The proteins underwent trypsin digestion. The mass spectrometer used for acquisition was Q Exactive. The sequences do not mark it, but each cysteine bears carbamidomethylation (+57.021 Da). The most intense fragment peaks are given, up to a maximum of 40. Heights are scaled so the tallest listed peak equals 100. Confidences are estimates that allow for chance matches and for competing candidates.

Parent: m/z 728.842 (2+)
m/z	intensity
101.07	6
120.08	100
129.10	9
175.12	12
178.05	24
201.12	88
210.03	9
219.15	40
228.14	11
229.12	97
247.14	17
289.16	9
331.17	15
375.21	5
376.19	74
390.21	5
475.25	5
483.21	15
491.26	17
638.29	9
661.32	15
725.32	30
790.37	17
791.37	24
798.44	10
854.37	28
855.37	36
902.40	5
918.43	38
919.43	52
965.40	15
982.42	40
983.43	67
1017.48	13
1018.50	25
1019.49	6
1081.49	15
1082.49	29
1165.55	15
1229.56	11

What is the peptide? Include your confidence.
DIFVQESM[Oxidation]TTNR
Est. probability: 0.99

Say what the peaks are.
  175.12 y1
  289.16 y2
  390.21 y3
  491.26 y4
  638.29 y5
  725.32 y6
  854.37 y7
  982.42 y8
  1081.49 y9
  229.12 b2
  376.19 b3
  475.25 b4
  661.32 y6-CH4SO
  790.37 y7-CH4SO
  918.43 y8-CH4SO
  965.40 y8-NH3
  201.12 a2
  219.15 int. FV-CO
  228.14 int. VQ
  247.14 int. FV
  101.07 immonium Q
  120.08 immonium F

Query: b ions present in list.
b2, b3 and b4.